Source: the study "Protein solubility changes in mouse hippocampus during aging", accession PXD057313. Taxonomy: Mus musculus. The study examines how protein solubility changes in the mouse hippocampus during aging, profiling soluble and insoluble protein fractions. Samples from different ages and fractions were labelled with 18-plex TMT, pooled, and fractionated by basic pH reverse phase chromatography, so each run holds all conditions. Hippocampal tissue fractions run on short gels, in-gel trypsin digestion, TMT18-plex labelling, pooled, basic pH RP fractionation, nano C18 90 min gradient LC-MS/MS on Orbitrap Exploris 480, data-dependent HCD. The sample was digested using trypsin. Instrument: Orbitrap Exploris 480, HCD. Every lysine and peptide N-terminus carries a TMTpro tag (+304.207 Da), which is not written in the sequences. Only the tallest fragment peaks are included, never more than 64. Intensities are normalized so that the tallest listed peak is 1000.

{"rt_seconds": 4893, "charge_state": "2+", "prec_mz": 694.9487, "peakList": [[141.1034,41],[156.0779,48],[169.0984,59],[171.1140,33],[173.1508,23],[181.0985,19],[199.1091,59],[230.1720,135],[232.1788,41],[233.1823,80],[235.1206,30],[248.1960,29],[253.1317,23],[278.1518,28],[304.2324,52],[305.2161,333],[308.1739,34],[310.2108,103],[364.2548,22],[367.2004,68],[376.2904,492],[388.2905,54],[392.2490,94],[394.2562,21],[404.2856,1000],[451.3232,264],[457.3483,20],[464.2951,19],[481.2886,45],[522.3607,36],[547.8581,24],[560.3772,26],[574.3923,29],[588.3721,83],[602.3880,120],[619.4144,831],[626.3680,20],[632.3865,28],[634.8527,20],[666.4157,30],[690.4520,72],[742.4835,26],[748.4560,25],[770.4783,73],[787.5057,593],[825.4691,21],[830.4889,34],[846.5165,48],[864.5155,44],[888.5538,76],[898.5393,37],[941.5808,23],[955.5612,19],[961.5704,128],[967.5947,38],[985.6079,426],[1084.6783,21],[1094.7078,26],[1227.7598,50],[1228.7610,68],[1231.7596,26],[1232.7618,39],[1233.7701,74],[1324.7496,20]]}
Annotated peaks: 141.1034 is int(PA-CO); 169.0984 is int(PA); 171.1140 is int(PT-CO); 181.0985 is int(PT-H2O); 199.1091 is int(PT); 305.2161 is whole tag; 367.2004 is int(PTPA); 376.2904 is a1; 394.2562 is y5 2+; 404.2856 is b1; 451.3232 is y1; 522.3607 is y2; 574.3923 is a3; 602.3880 is b3; 619.4144 is y3; 690.4520 is y4; 742.4835 is a5; 770.4783 is b5; 787.5057 is y5; 888.5538 is y6; 967.5947 is y7-H2O; 985.6079 is y7
Potential peptides:
  VPTPAPAK: firm, 99%
Chemical formula: C52[13C]14H111N11[15N]4O16
Calculated monoisotopic mass: 1387.8684 Da
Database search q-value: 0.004
Source protein: Phospholipid phosphatase-related protein type 3 (Plppr3, Q7TPB0)
Protein positions: 291-298
Taxon: Mus musculus
Neutral mass: 1387.883 Da